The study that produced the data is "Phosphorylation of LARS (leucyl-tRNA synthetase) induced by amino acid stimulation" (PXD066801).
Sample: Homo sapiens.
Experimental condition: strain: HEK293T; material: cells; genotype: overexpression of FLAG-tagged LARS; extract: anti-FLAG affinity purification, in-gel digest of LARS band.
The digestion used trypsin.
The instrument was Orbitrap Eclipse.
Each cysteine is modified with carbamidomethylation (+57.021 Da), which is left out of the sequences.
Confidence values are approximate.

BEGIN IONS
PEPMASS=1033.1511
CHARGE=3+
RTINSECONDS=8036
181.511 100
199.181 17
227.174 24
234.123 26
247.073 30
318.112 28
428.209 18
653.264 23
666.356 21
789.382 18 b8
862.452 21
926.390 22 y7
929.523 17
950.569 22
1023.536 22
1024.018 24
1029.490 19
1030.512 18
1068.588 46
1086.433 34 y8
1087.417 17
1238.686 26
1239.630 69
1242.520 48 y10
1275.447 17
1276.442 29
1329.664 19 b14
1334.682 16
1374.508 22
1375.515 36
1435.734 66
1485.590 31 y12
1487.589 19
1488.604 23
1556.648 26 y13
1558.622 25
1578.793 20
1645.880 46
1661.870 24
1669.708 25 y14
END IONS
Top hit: DSVSGELTLEGGALVLADQGVCCIDEFDK (prob. 90%)
Mods: only the fixed ones
Intensity explained: 19%
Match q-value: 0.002
Source protein: DNA replication licensing factor MCM7 (MCM7, P33993)
Order not shown by the fragments: D1-T8, L9-L14, D18-Q19, G20-V21, C23-K29